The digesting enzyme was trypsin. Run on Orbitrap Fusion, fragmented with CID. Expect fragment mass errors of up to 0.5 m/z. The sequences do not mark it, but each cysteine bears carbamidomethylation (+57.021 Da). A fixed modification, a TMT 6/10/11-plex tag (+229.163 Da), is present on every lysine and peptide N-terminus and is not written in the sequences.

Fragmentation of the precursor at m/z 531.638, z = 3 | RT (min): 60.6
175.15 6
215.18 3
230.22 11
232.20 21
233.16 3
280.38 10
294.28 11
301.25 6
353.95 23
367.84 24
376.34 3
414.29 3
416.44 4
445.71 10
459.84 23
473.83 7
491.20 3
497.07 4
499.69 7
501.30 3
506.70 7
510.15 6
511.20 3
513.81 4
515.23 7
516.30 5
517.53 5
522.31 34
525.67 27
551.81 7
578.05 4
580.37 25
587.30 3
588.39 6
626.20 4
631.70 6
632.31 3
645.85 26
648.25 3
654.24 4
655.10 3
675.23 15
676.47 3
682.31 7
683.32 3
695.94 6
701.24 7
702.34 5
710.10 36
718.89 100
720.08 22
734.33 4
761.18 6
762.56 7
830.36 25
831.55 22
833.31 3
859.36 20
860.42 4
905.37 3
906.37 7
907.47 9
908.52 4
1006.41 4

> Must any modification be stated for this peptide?
Modifications to report: none.

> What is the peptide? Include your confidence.
KFPSPSGMQR (99%)

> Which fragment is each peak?
175.15 y1
491.20 y4
675.23 y6
859.36 y8
1006.41 y9
587.30 b1
294.28 b1++
734.33 b2
367.84 b2++
459.84 b4++
551.81 b6++
580.37 b7++
645.85 b8++
710.10 b9++
525.67 prec-H2O+++
860.42 y8 13C

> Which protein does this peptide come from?
Uncharacterized protein (PAPYR_8357, A0ABQ8UE69), residues 736 to 745.